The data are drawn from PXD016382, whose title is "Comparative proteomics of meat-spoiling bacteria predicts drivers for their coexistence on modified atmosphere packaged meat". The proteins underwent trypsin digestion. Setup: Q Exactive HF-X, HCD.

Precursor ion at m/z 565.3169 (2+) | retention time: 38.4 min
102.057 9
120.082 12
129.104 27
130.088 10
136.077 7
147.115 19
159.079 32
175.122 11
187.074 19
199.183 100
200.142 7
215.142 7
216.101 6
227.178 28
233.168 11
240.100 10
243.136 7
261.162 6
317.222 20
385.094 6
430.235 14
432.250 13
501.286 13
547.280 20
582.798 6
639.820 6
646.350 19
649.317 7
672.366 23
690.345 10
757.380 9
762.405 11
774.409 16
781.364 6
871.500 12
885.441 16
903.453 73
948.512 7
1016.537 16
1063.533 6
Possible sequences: {"IIEQVDDGIK": "99%"}
Formula: C49H84N12O18 | Calculated mass: 1128.6027 Da | Explained intensity: 62% | Cleavages seen: 8 of 9 | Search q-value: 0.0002 | Precursor neutral mass: 1128.619 Da | Stretches of unproven order: G8-I9
Fragment ions: 147.115: y1 | 317.222: y3 | 432.250: y4 | 547.280: y5 | 646.350: y6 | 774.409: y7 | 903.453: y8 | 1016.537: y9 | 227.178: b2 | 129.104: y1-H2O | 130.088: y1-NH3 | 757.380: y7-NH3 | 885.441: y8-H2O | 199.183: a2 | 215.142: int IE-CO | 243.136: int IE | 102.057: immonium E